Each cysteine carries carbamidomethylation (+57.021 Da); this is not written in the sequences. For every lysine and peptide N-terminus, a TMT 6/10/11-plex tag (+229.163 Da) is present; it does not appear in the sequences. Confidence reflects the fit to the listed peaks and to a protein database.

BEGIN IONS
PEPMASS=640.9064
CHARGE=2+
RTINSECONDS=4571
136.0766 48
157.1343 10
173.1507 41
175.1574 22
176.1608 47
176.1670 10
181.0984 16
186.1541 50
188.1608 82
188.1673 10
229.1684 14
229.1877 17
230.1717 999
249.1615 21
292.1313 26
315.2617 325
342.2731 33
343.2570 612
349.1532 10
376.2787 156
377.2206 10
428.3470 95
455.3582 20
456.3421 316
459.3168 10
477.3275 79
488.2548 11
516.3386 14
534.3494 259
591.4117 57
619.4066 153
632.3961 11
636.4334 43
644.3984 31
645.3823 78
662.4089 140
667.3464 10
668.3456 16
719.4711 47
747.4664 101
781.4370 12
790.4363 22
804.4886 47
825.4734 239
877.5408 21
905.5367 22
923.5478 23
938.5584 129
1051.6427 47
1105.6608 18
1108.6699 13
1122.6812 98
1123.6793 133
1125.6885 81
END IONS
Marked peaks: {"y_1 +K": 376.2787, "y_2 +T": 477.3275, "y_3 +G": 534.3494, "y_4 +Q": 662.4089, "y_5 +Y": 825.4734, "y_6 +I": 938.5584, "b_1 +L": 343.2570, "b_2 +I": 456.3421, "b_3 +Y": 619.4066, "b_4 +Q": 747.4664, "b_5 +G": 804.4886, "b_6 +T": 905.5367, "y_2-H2O": 459.3168, "y_3-H2O": 516.3386, "y_4-H2O": 644.3984, "y_4-NH3": 645.3823, "a_1": 315.2617, "a_2": 428.3470, "a_3": 591.4117, "a_4": 719.4711, "a_6": 877.5408, "prec-NH3++": 632.3961, "int YQ": 292.1313, "int YQG": 349.1532, "imm Y": 136.0766, "intact tag": 230.1717}
Match: LIYQGTK [confident, 99%]
Chemical formula: C54[13C]8H103N11[15N]2O15
Calculated monoisotopic mass: 1279.7906 Da
Intensity explained: 81%
Species: Desulfitobacterium hafniense
Measured neutral mass: 1279.798 Da

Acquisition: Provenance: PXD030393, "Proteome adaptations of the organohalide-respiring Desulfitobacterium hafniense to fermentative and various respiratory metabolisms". Sample from Desulfitobacterium hafniense DCB-2. Digest: trypsin. MS instrument: Orbitrap Fusion Lumos | fragmentation: HCD.